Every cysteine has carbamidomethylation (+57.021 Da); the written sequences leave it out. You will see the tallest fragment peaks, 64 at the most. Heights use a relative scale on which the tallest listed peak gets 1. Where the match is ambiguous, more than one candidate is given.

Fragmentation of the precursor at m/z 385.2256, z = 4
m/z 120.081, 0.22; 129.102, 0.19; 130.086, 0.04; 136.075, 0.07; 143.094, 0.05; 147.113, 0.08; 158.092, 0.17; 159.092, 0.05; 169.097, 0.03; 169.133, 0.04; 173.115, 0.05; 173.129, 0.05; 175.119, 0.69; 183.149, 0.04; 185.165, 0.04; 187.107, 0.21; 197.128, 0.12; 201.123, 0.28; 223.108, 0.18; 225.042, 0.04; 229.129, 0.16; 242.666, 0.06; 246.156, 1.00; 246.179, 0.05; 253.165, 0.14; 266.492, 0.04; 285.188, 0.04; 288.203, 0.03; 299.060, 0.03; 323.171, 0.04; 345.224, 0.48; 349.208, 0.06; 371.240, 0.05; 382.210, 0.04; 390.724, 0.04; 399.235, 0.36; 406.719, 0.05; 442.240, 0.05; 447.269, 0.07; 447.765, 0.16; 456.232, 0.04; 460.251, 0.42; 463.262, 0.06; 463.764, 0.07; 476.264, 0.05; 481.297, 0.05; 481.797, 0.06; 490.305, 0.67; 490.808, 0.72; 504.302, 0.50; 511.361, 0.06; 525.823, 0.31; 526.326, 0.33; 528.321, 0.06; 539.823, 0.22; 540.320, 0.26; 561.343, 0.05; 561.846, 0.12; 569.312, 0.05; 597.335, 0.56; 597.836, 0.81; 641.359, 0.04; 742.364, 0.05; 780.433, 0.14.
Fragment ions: y1 at 175.119, y2 at 246.156, y3 at 345.224, y3²⁺ at 173.115, y4 at 460.251, b3 at 399.235, b5 at 641.359, b6³⁺ at 266.492, b7²⁺ at 447.765, b8²⁺ at 504.302, b9²⁺ at 539.823, b10²⁺ at 597.335, y1-NH3 at 158.092, y2-NH3 at 229.129, y4-H2O at 442.240, b2-NH3 at 253.165, b3-NH3 at 382.210, b6-NH3 at 780.433, b6-NH3²⁺ at 390.724, a3 at 371.240, b9²⁺ M+1 at 540.320, b10²⁺ M+1 at 597.836
Putative peptide: IRELERPLADVAR
Conf.: very strong, 99%
PTMs: none
Error: -0.2 ppm
Intensity explained: 56%
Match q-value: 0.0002
Neutral mass: 1536.873 Da

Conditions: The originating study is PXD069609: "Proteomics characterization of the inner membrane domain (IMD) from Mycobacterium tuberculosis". The analysed material came from Mycobacterium tuberculosis TBR27. Conditions of this sample: material: inner membrane domain fraction; medium: Middlebrook 7H9 with OADC. The proteins underwent trypsin digestion. The spectra were recorded on Q Exactive.